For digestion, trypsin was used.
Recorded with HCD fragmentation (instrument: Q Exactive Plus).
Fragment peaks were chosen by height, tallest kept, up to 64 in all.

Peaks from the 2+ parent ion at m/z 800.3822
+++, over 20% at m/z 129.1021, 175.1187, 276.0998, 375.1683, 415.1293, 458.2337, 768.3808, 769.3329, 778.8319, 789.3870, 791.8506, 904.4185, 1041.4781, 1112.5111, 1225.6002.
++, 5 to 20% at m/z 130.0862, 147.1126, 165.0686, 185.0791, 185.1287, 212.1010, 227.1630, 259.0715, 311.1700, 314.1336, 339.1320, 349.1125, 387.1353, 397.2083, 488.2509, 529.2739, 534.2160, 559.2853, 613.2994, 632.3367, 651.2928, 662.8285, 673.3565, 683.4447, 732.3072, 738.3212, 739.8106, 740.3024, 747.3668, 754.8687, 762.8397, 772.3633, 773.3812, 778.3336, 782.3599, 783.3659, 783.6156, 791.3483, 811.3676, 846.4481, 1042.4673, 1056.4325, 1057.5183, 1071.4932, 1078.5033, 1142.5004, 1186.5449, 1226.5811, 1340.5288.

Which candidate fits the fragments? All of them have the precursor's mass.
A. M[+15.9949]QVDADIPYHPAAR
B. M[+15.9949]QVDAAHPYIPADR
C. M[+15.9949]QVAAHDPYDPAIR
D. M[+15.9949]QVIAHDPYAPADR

The answer is D. b and y ions matched to peaks: 6 for A, 8 for B, 7 for C and 16 for D.

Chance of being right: 0.99
Annotated peaks:
m/z 175.1187: y1
m/z 185.1287: int IA
m/z 212.1010: b2-CH4SO
m/z 259.0715: b2-NH3
m/z 276.0998: b2
m/z 311.1700: b3-CH4SO
m/z 375.1683: b3
m/z 458.2337: y4
m/z 488.2509: b4
m/z 529.2739: y5
m/z 559.2853: b5
m/z 613.2994: y11²⁺
m/z 662.8285: y12²⁺
m/z 768.3808: prec-CH4SO²⁺
m/z 772.3633: y7-NH3
m/z 789.3870: y7
m/z 811.3676: b7
m/z 904.4185: y8
m/z 1041.4781: y9
m/z 1071.4932: b9
m/z 1112.5111: y10
m/z 1225.6002: y11